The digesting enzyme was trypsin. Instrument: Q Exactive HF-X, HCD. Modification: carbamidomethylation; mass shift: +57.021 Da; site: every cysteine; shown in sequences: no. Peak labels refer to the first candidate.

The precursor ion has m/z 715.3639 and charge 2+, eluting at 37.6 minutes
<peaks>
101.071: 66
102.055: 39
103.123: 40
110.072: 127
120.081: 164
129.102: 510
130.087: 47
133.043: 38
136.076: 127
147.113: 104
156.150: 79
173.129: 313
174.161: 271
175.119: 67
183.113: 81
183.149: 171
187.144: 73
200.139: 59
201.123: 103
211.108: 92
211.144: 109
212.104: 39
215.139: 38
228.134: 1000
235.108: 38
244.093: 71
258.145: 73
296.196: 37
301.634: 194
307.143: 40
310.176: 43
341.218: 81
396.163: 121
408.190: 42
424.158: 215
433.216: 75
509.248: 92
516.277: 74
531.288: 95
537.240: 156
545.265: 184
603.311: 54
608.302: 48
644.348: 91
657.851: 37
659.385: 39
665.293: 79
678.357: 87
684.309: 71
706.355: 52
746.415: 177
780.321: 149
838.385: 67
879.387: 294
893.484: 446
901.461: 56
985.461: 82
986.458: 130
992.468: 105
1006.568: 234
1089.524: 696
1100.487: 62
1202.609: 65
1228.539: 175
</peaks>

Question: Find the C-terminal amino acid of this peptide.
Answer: R, arginine.

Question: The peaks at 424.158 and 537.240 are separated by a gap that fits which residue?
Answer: Taking the difference yields 113.082, in agreement with leucine or isoleucine (L/I), residue mass 113.084.

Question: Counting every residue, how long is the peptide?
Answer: Peptide length = 14 residues.

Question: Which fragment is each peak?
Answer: 175.119 is y1; 433.216 is y4; 659.385 is y6; 746.415 is y7; 893.484 is y8; 1006.568 is y9; 657.851 is y13++; 424.158 is b5; 537.240 is b6; 684.309 is b7; 396.163 is a5; 509.248 is a6; 706.355 is precursor-H2O++; 110.072 is imm(H); 120.081 is imm(F)

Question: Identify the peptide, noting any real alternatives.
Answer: DGGGHIFSLISNGR - near certain